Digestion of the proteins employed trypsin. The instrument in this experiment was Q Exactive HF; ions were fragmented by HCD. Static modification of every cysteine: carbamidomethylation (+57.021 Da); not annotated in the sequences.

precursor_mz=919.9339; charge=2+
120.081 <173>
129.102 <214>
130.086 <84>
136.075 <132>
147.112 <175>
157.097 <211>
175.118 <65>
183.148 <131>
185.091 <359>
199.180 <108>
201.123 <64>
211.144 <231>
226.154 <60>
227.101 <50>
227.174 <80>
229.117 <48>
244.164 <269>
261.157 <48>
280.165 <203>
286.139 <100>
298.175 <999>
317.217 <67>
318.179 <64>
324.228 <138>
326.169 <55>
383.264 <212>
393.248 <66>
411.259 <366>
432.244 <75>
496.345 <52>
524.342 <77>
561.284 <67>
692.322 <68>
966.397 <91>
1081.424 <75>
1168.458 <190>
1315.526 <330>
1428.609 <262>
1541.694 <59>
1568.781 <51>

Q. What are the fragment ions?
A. 120.08 (imm. F) | 129.10 (y1-H2O) | 130.09 (y1-NH3) | 147.11 (y1) | 157.10 (a2) | 183.15 (int. PL-CO) | 185.09 (b2) | 199.18 (int. LI-CO) | 211.14 (int. PL) | 227.17 (int. LI) | 261.16 (int. IF) | 280.17 (b3-H2O) | 286.14 (int. N[+0.9840]AV) | 298.18 (b3) | 317.22 (y3) | 324.23 (int. PLI) | 383.26 (a4) | 393.25 (b4-H2O) | 411.26 (b4) | 432.24 (y4) | 496.35 (a5) | 524.34 (b5) | 561.28 (y5) | 692.32 (y6) | 966.40 (y8) | 1081.42 (y9) | 1168.46 (y10) | 1315.53 (y11) | 1428.61 (y12) | 1541.69 (y13)

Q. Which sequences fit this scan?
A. SPLIIFSDCNMEN[+0.9840]AVK
Confidence: 99%

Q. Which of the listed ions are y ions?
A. y1, y3, y4, y5, y6, y8, y9, y10, y11, y12 and y13.

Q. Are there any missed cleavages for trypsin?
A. Missed cleavages: none.

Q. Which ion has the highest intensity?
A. m/z 298.175 is identified as b3, representing the first 3 residues (SPL), charge 1+.

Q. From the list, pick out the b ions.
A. b2, b3, b4 and b5.